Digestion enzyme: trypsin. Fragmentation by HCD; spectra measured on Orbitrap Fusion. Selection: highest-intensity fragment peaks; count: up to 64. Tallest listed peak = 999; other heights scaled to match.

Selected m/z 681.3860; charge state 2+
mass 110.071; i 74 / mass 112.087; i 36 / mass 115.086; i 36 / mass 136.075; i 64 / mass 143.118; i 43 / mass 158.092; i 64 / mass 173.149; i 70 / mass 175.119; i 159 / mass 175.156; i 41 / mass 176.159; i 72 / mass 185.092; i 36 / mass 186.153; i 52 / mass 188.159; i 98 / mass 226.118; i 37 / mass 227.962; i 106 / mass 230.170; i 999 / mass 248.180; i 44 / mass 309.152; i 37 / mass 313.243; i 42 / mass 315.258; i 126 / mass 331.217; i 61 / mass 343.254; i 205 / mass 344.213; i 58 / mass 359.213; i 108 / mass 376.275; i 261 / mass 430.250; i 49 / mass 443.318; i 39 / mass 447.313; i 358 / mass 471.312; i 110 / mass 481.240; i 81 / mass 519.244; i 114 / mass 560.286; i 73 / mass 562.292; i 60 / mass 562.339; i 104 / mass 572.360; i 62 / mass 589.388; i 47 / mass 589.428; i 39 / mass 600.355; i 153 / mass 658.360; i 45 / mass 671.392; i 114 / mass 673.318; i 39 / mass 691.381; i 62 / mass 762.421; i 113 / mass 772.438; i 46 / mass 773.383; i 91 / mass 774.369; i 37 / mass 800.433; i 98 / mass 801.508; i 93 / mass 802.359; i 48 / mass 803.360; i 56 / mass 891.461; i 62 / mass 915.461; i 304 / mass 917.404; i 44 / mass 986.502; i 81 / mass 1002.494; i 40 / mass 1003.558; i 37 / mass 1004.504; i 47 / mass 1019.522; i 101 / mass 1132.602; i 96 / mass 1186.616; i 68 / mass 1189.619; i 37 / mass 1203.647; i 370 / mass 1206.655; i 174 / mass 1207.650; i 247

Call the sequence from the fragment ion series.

The precursor at m/z 681.3860 with charge 2+ has a neutral mass of 1360.757 Da.

y ladder, read from the C-terminal end, beginning with water plus a proton (19.018):
y1 376.275: +357.257 = K(+229.16)
y2 447.313: +71.038 = A
y3 562.339: +115.026 = D
y4 691.381: +129.042 = E
y5 762.421: +71.040 = A
y6 891.461: +129.040 = E
y7 1019.522: +128.061 = Q
From the end of the y ladder to the whole peptide (MH+): 342.24 = L/I with the terminal +229.16

Take a proton (1.007) as the start and read the b series from the N-terminus:
b1 343.254: +342.247 = L/I with the terminal +229.16
b2 471.312: +128.058 = Q
b3 600.355: +129.043 = E
b4 671.392: +71.037 = A
b5 800.433: +129.041 = E
b6 915.461: +115.028 = D
b7 986.502: +71.041 = A
From the last b ion to the whole peptide (MH+, less water): 357.25 = K(+229.16)

Match = (tmt)-LQEAEDAK(tmt), mass (calc.) = 1360.760 Da. Caveat: nothing in these steps tells L from I.

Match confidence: almost certain
Fragment annotation: 230.170 [whole tag]; 315.258 [a1]; 343.254 [b1]; 376.275 [y1]; 443.318 [a2]; 447.313 [y2]; 471.312 [b2]; 562.339 [y3]; 572.360 [a3]; 600.355 [b3]; 671.392 [b4]; 691.381 [y4]; 762.421 [y5]; 772.438 [a5]; 800.433 [b5]; 891.461 [y6]; 915.461 [b6]; 986.502 [b7]; 1002.494 [y7-NH3]; 1019.522 [y7]